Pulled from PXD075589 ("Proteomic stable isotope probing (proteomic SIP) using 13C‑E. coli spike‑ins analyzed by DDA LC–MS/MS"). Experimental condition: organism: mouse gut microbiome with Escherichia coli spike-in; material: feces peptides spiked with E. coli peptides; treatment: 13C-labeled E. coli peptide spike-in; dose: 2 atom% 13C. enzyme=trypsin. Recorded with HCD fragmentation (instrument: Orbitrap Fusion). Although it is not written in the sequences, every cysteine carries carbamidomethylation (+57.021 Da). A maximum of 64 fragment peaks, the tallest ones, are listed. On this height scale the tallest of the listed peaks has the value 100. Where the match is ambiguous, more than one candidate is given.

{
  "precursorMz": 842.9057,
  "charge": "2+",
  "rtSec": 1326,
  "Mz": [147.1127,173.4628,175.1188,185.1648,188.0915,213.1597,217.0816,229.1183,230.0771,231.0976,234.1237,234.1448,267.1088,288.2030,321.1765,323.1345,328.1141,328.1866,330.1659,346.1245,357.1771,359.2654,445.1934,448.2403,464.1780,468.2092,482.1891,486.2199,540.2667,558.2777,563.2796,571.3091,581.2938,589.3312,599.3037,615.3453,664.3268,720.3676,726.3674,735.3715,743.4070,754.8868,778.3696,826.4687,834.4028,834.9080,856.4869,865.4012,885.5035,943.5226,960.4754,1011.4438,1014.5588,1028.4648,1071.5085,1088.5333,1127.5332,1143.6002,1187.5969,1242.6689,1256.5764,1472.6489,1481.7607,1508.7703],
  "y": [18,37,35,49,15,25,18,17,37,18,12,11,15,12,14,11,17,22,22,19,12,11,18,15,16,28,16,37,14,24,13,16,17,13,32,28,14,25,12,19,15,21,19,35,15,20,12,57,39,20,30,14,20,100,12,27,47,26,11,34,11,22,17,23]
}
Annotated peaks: 147.1127 y(1) +K; 234.1448 y(2) +S; 321.1765 y(3) +S; 563.2796 y(6) +GGQ; 664.3268 y(7) +T; 778.3696 y(8) +N; 865.4012 y(9) +S; 1028.4648 y(10) +Y; 1127.5332 y(11) +V; 1256.5764 y(12) +E; 1472.6489 y(14) +DT; 213.1597 b(2) +VL; 328.1866 b(3) +D; 558.2777 b(5) +TE; 1011.4438 y(10)-NH3; 540.2667 b(5)-H2O; 185.1648 a(2); 328.1141 int. DTE-H2O; 330.1659 int. LDT; 346.1245 int. DTE; 445.1934 int. DTEV
Proposed peptides:
- VLDTEVYSNTGGQSSK (0.99)
Elemental formula: C70H113N19O29
Mass error: +1.0 ppm
Intensity explained: 38%
Bonds covered: 12 of 15
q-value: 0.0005
Peptide ends: one end was not made by the enzyme
Stretches of unproven order: V1-L2, G11-Q13